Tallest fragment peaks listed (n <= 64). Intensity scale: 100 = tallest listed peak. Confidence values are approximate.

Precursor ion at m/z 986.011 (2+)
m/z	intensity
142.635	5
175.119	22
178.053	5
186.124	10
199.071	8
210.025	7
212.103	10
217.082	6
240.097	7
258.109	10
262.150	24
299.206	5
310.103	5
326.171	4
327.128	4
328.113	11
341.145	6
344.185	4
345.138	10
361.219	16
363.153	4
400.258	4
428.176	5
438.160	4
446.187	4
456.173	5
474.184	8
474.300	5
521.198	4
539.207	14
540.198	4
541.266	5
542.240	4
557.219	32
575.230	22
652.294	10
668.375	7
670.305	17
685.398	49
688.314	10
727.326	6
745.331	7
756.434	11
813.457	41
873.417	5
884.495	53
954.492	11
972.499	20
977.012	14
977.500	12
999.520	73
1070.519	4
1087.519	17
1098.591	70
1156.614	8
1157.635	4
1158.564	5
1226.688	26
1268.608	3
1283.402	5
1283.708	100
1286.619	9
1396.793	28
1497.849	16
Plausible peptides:
* RQTGAAVSIDVEAEVNSPK (prob. 0.60)
Peaks accounted for: y9+ 972.499; y10+ 1087.519; b9+ 884.495; b10+ 999.520; b11+ 1098.591; y9-H2O+ 954.492; precursor-H2O++ 977.012; precursor-NH3++ 977.500

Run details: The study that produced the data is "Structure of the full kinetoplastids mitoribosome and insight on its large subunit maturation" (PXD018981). The study covers Leishmania tarentolae and Trypanosoma cruzi cruzi. Protease used: trypsin. Spectra were recorded on Q Exactive using HCD fragmentation.